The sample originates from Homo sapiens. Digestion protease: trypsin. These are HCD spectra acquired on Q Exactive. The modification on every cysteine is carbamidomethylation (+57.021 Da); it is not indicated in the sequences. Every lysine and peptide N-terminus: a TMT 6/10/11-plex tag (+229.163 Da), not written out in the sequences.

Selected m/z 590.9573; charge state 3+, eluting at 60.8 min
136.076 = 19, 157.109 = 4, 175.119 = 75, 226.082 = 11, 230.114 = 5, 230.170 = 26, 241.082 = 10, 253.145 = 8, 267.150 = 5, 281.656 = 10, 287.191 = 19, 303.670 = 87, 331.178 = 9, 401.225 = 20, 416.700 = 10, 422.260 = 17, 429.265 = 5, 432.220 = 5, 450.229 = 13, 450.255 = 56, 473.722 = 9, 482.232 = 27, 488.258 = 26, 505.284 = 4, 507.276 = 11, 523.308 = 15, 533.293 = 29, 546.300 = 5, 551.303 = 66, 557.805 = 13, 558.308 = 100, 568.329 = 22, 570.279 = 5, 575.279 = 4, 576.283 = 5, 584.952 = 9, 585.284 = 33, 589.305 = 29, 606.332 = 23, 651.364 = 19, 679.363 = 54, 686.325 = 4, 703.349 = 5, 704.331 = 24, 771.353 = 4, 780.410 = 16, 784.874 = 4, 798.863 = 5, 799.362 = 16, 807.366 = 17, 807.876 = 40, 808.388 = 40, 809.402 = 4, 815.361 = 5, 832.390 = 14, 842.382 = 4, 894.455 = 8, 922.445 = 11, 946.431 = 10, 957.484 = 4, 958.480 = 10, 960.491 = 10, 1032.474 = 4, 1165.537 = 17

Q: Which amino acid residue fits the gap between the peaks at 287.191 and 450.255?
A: A gap of 163.064 fits tyrosine (Y), residue mass 163.063.

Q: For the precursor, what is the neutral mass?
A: Result 1769.850 Da; calc: (m/z − 1.00728) × 3.

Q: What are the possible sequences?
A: GYTQENQDTSSRR
Chance of being right: 99%

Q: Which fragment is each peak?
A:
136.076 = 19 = immonium Y, 157.109 = 4 = y1-H2O, 175.119 = 75 = y1, 226.082 = 11 = unassigned, 230.114 = 5 = internal-TQ, 230.170 = 26 = tag ion, 241.082 = 10 = unassigned, 253.145 = 8 = y4^2, 267.150 = 5 = unassigned, 281.656 = 10 = unassigned, 287.191 = 19 = b1, 303.670 = 87 = y5^2, 331.178 = 9 = unassigned, 401.225 = 20 = y3-NH3, 416.700 = 10 = y7-NH3^2, 422.260 = 17 = a2, 429.265 = 5 = unassigned, 432.220 = 5 = internal-TSSR, 450.229 = 13 = unassigned, 450.255 = 56 = b2, 473.722 = 9 = y8-NH3^2, 482.232 = 27 = y8^2, 488.258 = 26 = y4-NH3, 505.284 = 4 = y4, 507.276 = 11 = unassigned, 523.308 = 15 = a3, 533.293 = 29 = b3-H2O, 546.300 = 5 = unassigned, 551.303 = 66 = b3, 557.805 = 13 = unassigned, 558.308 = 100 = unassigned, 568.329 = 22 = unassigned, 570.279 = 5 = unassigned, 575.279 = 4 = unassigned, 576.283 = 5 = unassigned, 584.952 = 9 = prec-H2O^3, 585.284 = 33 = prec-NH3^3, 589.305 = 29 = y5-NH3, 606.332 = 23 = y5, 651.364 = 19 = a4, 679.363 = 54 = b4, 686.325 = 4 = unassigned, 703.349 = 5 = y6-H2O, 704.331 = 24 = y6-NH3, 771.353 = 4 = unassigned, 780.410 = 16 = unassigned, 784.874 = 4 = unassigned, 798.863 = 5 = unassigned, 799.362 = 16 = unassigned, 807.366 = 17 = unassigned, 807.876 = 40 = unassigned, 808.388 = 40 = unassigned, 809.402 = 4 = unassigned, 815.361 = 5 = unassigned, 832.390 = 14 = y7-NH3, 842.382 = 4 = unassigned, 894.455 = 8 = a6, 922.445 = 11 = b6, 946.431 = 10 = y8-NH3, 957.484 = 4 = unassigned, 958.480 = 10 = unassigned, 960.491 = 10 = unassigned, 1032.474 = 4 = unassigned, 1165.537 = 17 = b8

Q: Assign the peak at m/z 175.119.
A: Identity of m/z 175.119: y1 - the last residue (R), charge 1+.

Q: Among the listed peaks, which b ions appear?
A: b1, b2, b3, b4, b6 and b8.

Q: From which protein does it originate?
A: E3 ubiquitin-protein ligase TRIM38 (TRIM38, O00635), residues 317 to 329.